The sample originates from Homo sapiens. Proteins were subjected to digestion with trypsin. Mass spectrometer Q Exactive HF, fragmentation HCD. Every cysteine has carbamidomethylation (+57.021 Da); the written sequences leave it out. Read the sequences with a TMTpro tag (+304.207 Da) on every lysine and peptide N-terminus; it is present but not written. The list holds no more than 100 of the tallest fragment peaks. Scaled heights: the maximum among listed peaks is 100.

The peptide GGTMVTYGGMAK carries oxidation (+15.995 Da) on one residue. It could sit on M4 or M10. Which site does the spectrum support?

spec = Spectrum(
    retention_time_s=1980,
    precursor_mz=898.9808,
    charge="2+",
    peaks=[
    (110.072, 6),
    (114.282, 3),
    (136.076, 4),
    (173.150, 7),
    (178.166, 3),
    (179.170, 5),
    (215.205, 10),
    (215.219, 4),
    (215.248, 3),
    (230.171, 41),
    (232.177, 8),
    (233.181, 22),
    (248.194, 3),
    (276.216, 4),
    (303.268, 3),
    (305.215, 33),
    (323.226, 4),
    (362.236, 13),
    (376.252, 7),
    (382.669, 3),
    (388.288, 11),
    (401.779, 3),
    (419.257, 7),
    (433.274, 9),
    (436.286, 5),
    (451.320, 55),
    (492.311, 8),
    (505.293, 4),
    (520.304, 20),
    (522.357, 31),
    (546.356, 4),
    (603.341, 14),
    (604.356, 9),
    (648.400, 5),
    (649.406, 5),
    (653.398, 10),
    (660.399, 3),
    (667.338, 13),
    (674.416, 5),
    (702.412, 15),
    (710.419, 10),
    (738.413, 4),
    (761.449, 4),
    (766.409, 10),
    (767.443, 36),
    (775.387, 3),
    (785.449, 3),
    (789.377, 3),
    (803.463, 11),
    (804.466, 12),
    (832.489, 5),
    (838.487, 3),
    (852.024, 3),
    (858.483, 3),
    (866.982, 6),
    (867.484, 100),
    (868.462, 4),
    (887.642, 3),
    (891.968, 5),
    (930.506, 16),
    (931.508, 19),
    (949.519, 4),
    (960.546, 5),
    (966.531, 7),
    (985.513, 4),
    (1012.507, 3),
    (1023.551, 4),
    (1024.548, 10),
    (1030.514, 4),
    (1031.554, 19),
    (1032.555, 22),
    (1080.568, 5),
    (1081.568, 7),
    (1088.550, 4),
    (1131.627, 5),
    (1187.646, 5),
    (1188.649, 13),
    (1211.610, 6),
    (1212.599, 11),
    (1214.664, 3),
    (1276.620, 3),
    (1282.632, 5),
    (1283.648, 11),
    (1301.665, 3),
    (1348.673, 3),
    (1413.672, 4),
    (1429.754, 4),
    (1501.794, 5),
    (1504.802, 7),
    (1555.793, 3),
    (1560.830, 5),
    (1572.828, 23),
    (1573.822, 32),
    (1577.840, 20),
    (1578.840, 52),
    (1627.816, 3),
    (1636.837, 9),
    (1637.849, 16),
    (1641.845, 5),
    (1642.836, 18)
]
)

M4 is the site: GGTM[+15.9949]VTYGGMAK. Ion evidence (y5 at 767.443, y6 at 930.506 and y7 at 1031.554) fits M4, not M10.

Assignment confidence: confident
Annotated peaks:
- 451.320: y1
- 522.357: y2
- 653.398: y3
- 710.419: y4
- 767.443: y5
- 930.506: y6
- 1031.554: y7
- 362.236: b1
- 419.257: b2
- 520.304: b3
- 667.338: b4
- 766.409: b5
- 1030.514: b7
- 603.341: b4-CH4SO
- 702.412: b5-CH4SO
- 803.463: b6-CH4SO
- 1012.507: b7-H2O
- 1080.568: b9-CH4SO
- 1211.610: b10-CH4SO
- 492.311: a3
- 738.413: a5
- 866.982: precursor-CH4SO++
- 136.076: imm. Y
- 305.215: tag ion
- 1032.555: y7 isotope
- 1081.568: b9-CH4SO isotope